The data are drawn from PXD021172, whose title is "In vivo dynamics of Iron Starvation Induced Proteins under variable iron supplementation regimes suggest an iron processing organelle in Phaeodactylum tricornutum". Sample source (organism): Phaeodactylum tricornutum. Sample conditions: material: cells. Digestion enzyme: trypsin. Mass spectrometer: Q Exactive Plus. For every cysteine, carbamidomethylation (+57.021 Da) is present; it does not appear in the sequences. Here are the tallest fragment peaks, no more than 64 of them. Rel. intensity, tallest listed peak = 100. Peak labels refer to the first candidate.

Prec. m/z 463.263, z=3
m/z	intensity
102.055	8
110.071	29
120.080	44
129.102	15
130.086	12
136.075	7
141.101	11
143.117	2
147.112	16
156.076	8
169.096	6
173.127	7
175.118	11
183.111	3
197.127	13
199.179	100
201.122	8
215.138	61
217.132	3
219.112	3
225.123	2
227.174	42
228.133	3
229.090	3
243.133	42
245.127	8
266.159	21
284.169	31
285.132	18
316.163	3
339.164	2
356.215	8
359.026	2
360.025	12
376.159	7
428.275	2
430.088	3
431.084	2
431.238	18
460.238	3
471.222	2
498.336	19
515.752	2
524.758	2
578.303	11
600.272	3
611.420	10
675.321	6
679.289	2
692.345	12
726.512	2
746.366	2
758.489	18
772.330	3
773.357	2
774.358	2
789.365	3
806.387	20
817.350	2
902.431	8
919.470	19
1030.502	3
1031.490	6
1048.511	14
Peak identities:
| m/z | ion |
|---|---|
| 147.112 | y1 +K |
| 284.169 | y2 +H |
| 431.238 | y3 +F |
| 578.303 | y4 +F |
| 692.345 | y5 +N |
| 806.387 | y6 +N |
| 919.470 | y7 +L |
| 460.238 | y7^2 |
| 1048.511 | y8 +E |
| 524.758 | y8^2 |
| 227.174 | b2 +IL |
| 129.102 | y1-H2O |
| 130.086 | y1-NH3 |
| 266.159 | y2-H2O |
| 675.321 | y5-NH3 |
| 789.365 | y6-NH3 |
| 1030.502 | y8-H2O |
| 1031.490 | y8-NH3 |
| 515.752 | y8-H2O^2 |
| 199.179 | a2 |
| 215.138 | int LE-CO |
| 225.123 | int LE-H2O |
| 228.133 | int LN |
| 229.090 | int NN |
| 243.133 | int LE |
| 285.132 | int FH |
| 356.215 | int LLE |
| 376.159 | int NNF |
| 102.055 | Imm-E |
| 110.071 | Imm-H |
| 120.080 | Imm-F |
Matches:
1. ILLELNNFFHK - 0.99
Mods: none
Molecular formula: C67H102N16O16
Calculated monoisotopic mass: 1386.7660 Da
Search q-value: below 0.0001
From protein: Nuclear pore protein (PHATRDRAFT_47393, B7G383)
Location: 706-716
Protein's organism: Phaeodactylum tricornutum
Observed mass: 1386.767 Da
Probable second peptide in the scan: APFLPLLR/2 at m/z 463.80, with b2 169.096, y1 175.118, b3 316.163, y4 498.336, y5 611.420, y6 758.489